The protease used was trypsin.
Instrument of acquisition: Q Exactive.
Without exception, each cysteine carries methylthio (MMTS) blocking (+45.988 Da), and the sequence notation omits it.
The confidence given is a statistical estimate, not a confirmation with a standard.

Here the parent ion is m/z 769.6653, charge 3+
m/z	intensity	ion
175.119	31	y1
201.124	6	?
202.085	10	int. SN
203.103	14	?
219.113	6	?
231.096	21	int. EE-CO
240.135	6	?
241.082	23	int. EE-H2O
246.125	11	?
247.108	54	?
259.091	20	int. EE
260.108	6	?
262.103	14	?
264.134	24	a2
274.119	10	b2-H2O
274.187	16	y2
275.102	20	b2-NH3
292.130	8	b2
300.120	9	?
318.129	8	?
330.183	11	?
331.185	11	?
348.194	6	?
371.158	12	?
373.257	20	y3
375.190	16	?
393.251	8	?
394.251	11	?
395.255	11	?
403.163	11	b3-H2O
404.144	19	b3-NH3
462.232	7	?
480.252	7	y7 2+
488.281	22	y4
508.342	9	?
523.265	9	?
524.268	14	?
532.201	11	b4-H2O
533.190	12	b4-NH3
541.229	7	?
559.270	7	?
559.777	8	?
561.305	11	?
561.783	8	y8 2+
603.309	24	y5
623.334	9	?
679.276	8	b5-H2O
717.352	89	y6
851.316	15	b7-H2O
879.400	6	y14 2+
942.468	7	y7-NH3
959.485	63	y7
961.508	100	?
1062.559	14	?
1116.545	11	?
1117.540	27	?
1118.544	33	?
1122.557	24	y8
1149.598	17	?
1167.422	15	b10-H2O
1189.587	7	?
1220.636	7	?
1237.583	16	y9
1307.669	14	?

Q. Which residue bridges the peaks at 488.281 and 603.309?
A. The gap amounts to 115.028; the matching residue is aspartate (D) at residue mass 115.027.

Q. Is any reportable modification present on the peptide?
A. Reportable modification: yes; a diglycine remnant of ubiquitin on K12.

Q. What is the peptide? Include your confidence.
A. QYEEFGDSNDYK(+114.04)NDDVVR
Chance of being right: 90%
Could also be: -

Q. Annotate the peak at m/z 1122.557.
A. The peak at m/z 1122.557 is y8: the last 8 residues (YKNDDVVR), charge 1+.

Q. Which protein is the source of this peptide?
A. Low-affinity Fe(2+) transport protein (FET4, P40988), residues 28 to 45.